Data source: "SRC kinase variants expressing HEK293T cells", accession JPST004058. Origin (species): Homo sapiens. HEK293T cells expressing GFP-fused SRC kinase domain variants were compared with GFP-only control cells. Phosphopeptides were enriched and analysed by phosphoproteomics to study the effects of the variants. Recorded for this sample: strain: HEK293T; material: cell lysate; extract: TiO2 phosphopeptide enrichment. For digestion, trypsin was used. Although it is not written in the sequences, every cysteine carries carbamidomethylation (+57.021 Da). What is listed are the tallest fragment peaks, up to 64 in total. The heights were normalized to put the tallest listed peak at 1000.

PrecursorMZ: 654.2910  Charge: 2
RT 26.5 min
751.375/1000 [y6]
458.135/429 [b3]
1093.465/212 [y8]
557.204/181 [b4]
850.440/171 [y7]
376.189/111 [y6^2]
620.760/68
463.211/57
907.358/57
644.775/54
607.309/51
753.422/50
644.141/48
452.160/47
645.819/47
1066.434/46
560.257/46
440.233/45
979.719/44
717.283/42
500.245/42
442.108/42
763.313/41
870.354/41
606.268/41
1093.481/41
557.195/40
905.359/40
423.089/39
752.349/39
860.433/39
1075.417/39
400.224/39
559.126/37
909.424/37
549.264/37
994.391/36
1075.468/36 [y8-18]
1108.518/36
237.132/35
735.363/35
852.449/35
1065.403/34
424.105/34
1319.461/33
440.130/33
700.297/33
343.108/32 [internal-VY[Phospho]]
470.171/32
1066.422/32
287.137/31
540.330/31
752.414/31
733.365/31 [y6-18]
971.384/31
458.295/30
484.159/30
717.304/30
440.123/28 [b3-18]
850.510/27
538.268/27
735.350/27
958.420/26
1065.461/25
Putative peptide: DVY[Phospho]VPNTTYR
Conf.: probable
Modified residues: phosphorylation on Y3; Calculated monoisotopic mass: 1306.5595 Da; Precursor mass error: +6.1 ppm; Explained intensity: 52%; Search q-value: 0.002; Protein match: Dedicator of cytokinesis protein 7 (DOCK7, Q96N67); Location: 552-561; Protein's organism: Homo sapiens; Observed mass: 1306.567 Da; Residues the ladder does not order: D1-V2, P5-R10